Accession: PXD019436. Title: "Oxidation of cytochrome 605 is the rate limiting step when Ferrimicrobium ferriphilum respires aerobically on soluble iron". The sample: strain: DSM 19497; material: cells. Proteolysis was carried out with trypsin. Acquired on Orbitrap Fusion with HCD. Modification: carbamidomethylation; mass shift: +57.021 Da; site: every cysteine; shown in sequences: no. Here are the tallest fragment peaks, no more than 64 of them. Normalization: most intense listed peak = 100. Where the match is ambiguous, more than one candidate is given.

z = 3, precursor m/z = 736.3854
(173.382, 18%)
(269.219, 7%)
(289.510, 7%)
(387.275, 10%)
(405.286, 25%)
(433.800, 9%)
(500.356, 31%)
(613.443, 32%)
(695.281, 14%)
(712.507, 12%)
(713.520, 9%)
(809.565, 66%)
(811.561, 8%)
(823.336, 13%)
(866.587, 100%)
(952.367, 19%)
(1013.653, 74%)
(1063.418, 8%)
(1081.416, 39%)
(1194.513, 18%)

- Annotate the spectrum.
  y3 +VLR 387.275, y4 +L 500.356, y5 +L 613.443, y6 +V 712.507, y7 +P 809.565, y7 2+ 405.286, y8 +G 866.587, y8 2+ 433.800, y9 +F 1013.653, b6 695.281, b7 +Q 823.336, b8 +E 952.367, b9 +E 1081.416, b10 +I 1194.513, b9-H2O 1063.418

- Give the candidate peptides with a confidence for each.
  VDMDAYQEEIFGPVLLVLR, 99%